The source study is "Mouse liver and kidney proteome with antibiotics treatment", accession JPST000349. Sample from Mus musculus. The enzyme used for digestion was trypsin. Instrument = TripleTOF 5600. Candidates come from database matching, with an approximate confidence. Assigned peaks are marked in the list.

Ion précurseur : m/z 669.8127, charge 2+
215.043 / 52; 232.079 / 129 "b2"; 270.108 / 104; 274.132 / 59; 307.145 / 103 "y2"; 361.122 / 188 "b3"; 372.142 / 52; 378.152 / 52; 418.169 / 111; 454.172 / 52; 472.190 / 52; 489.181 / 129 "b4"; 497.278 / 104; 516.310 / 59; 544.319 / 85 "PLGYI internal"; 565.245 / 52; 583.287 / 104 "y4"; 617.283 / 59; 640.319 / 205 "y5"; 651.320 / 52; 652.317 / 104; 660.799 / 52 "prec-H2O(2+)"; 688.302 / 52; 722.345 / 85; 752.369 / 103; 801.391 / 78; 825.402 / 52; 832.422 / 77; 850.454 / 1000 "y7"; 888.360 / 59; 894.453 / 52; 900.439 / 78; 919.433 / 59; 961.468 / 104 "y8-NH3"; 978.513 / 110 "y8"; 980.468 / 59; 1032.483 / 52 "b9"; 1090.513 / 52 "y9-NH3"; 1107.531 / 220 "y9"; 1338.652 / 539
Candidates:
1. AC(cam)EQPLGYIC(cam)K, very high
Mods: carbamidomethylation on C2 and carbamidomethylation on C10; Chemical formula: C57H91N15O18S2; Intensity explained: 53%; Protein: Macrophage mannose receptor 1 (Mrc1, Q61830); Position in protein: 477-487; Species: Mus musculus; Residues the ladder does not order: A1-C2, P5-L6, Y8-I9, C10-K11